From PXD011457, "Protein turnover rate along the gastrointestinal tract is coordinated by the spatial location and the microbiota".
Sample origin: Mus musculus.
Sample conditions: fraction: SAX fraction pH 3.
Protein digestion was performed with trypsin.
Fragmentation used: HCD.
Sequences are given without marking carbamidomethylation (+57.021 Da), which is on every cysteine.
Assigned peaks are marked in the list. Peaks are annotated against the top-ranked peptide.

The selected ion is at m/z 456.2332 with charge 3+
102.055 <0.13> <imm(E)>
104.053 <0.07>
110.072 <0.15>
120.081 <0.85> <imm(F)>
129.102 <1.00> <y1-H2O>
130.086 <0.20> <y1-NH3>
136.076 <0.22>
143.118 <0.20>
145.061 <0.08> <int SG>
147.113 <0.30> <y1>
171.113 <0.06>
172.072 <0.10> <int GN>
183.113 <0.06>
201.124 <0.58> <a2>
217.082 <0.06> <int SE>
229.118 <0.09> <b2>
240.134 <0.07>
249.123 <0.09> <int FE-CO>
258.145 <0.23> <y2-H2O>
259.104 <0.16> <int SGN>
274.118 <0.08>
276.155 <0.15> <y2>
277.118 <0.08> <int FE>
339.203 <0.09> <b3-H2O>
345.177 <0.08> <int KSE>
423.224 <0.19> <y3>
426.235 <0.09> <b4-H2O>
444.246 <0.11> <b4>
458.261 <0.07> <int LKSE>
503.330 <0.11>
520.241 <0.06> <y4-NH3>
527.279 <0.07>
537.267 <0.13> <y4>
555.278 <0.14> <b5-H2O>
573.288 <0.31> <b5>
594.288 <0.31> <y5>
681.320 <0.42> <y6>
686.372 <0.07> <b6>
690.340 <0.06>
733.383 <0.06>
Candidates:
1. DLKSELSGNFEK, near certain, 99%
PTMs: none; Chemical formula: C59H95N15O22; Calculated monoisotopic mass: 1365.6776 Da; Explained intensity: 84%; Bond coverage: 9 of 11; Organism: Mus musculus